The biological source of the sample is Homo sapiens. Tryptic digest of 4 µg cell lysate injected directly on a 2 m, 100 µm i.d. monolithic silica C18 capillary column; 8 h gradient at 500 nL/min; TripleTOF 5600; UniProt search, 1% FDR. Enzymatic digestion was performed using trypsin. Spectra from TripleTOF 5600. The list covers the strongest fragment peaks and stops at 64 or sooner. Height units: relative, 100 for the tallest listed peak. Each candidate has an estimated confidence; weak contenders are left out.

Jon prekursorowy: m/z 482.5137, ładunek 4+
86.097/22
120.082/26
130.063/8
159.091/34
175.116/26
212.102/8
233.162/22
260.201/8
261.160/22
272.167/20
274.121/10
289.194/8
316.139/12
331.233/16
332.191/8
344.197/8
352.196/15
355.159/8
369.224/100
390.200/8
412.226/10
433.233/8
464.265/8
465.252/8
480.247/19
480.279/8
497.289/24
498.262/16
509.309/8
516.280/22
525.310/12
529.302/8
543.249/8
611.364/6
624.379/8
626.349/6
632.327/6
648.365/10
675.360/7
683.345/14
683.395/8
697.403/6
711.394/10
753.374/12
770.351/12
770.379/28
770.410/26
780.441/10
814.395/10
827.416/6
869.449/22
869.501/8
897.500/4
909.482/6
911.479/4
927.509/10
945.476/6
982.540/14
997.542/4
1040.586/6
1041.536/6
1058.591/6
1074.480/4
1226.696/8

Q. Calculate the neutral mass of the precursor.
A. The expression (m/z − 1.00728) × 4 evaluates to 1926.026 Da.

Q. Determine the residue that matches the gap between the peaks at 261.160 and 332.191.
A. Gap of 71.031 observed, consistent with residue mass 71.037 for alanine (A).

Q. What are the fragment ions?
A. {"175.116": "y1", "272.167": "y2", "369.224": "y3", "497.289": "y4", "683.345": "y5", "770.379": "y6", "869.449": "y7", "982.540": "y8", "261.160": "b2", "332.191": "b3", "433.233": "b4", "1058.591": "b10", "352.196": "y3-NH3", "480.247": "y4-NH3", "753.374": "y6-NH3", "516.280": "b5-H2O", "814.395": "b8-H2O", "927.509": "b9-H2O", "1040.586": "b10-H2O", "1041.536": "b10-NH3", "1226.696": "b12-H2O", "233.162": "a2", "212.102": "internal-PN", "86.097": "immonium L/I", "120.082": "immonium F", "159.091": "immonium W"}

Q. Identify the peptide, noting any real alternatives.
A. FLATTPNSLLVSWQPPR
Estimated probability: 0.99

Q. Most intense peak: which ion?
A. Peak m/z 369.224 -> y3: the last 3 residues (PPR), charge 1+.